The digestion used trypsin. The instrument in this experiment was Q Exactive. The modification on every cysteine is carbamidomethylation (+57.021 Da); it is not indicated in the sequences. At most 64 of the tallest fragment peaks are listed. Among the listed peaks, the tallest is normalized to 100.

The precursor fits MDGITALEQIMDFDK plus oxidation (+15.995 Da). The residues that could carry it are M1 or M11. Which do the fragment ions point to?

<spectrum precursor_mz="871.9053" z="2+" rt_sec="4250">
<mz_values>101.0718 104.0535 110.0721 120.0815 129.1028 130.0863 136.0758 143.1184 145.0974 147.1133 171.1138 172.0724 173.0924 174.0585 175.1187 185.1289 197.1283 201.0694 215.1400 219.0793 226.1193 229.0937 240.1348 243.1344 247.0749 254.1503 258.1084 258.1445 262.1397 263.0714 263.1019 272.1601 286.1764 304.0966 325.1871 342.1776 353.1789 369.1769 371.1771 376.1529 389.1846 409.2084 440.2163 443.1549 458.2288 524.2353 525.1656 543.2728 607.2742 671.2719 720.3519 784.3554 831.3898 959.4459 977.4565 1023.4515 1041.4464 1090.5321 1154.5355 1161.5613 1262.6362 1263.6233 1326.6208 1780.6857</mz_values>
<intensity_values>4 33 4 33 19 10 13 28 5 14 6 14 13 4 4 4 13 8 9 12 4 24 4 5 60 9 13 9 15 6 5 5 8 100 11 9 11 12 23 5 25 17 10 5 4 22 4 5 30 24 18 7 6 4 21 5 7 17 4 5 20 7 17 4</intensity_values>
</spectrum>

The position is M11, as in MDGITALEQIM[Oxidation]DFDK. The fragment evidence, b2 at 247.0749, b3 at 304.0966 and y5 at 671.2719, agrees with M11 but not with M1.

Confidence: near certain, 99%
Matched peaks: 101.0718 -> immonium Q; 104.0535 -> immonium M; 120.0815 -> immonium F; 129.1028 -> y1-H2O; 130.0863 -> y1-NH3; 143.1184 -> int GI-CO; 145.0974 -> int TA-CO; 147.1133 -> y1; 171.1138 -> int GI; 173.0924 -> int TA; 185.1289 -> int AL; 197.1283 -> int IT-H2O; 215.1400 -> int IT; 219.0793 -> a2; 243.1344 -> int LE; 247.0749 -> b2; 254.1503 -> int GIT-H2O; 258.1084 -> int EQ; 262.1397 -> y2; 263.0714 -> int M[Oxidation]D; 263.1019 -> int DF; 272.1601 -> int GIT; 286.1764 -> int ITA; 304.0966 -> b3; 376.1529 -> int IM[Oxidation]D; 389.1846 -> int QIM[Oxidation]; 409.2084 -> y3; 524.2353 -> y4; 525.1656 -> int M[Oxidation]DFD; 607.2742 -> y5-CH4SO; 671.2719 -> y5; 720.3519 -> y12 2+; 784.3554 -> y6; 831.3898 -> b8; 959.4459 -> b9; 977.4565 -> y8-CH4SO; 1023.4515 -> y8-H2O; 1041.4464 -> y8; 1154.5355 -> y9; 1326.6208 -> y11